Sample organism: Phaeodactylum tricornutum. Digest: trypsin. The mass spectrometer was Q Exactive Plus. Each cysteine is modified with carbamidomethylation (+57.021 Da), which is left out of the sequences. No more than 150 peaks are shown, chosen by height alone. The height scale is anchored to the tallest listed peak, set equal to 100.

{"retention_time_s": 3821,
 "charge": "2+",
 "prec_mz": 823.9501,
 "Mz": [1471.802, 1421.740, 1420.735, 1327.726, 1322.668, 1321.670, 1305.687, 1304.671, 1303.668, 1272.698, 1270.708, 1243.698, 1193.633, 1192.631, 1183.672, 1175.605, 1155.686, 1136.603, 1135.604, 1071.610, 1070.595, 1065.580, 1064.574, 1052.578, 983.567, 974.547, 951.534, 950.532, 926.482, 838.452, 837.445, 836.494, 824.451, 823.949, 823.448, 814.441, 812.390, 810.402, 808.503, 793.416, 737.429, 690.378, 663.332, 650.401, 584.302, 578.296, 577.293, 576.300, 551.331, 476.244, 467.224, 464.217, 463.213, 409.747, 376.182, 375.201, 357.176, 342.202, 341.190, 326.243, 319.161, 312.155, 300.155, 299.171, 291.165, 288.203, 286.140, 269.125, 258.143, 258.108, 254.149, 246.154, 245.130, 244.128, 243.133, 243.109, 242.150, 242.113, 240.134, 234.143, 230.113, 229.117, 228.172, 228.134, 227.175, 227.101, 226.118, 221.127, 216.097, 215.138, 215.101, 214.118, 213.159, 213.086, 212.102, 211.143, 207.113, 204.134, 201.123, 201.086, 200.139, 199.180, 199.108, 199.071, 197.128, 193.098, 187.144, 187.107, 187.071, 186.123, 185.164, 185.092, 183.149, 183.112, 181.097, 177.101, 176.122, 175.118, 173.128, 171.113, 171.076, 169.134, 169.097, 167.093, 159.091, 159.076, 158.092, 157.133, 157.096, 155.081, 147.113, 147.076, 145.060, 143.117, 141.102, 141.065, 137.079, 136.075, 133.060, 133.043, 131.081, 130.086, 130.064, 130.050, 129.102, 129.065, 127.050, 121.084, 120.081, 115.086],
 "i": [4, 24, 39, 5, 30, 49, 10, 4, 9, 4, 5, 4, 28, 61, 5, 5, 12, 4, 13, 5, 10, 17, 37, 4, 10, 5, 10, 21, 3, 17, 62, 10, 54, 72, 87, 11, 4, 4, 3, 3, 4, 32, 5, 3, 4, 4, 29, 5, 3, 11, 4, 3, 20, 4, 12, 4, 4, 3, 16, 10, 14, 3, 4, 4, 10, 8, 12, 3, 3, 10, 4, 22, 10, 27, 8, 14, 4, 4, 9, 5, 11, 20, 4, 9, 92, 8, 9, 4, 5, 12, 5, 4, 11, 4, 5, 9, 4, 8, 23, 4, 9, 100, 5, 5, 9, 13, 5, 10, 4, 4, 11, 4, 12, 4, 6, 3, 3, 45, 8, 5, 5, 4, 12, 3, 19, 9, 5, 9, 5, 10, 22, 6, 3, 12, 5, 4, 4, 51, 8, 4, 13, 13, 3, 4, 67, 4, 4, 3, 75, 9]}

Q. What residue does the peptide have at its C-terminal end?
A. R, that is, arginine.

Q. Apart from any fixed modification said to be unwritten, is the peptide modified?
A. No reportable modification.

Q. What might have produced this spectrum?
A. LIVEGANLFITTEAR - 90%

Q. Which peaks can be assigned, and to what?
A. immonium F at 120.08; immonium F isotope at 121.08; GA internal at 129.07; y1-NH3 at 158.09; EG-CO internal at 159.08; y1 at 175.12; y1 isotope at 176.12; IV-CO internal at 185.16; EG internal at 187.07; IT-CO internal at 187.14; IT-H2O internal at 197.13; a2 at 199.18; NL-CO internal at 200.14; EA internal at 201.09; VE-CO internal at 201.12; IV internal at 213.16; IT internal at 215.14; b2 at 227.18; NL internal at 228.13; VE internal at 229.12; GAN internal at 243.11; y2 at 246.15; EGA internal at 258.11; VEG internal at 286.14; ANL internal at 299.17; b3 at 326.24; IVE internal at 342.20; VEGA internal at 357.18; y3 at 375.20; y4 at 476.24; y5 at 577.29; y5 isotope at 578.30; y6 at 690.38; y7 at 837.45; y7 isotope at 838.45; y8 at 950.53; y8 isotope at 951.53; y9 at 1064.57; y9 isotope at 1065.58; y10 at 1135.60; y10 isotope at 1136.60; y11-NH3 at 1175.61; y11 at 1192.63; y11 isotope at 1193.63; y12-H2O at 1303.67; y12-H2O isotope at 1304.67; y12 at 1321.67; y12 isotope at 1322.67; y13 at 1420.74; y13 isotope at 1421.74

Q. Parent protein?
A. Glutamate/phenylalanine/leucine/valine/L-tryptophan dehydrogenase C-terminal domain-containing protein (PHATRDRAFT_45239, B7FWY4), residues 865 to 879.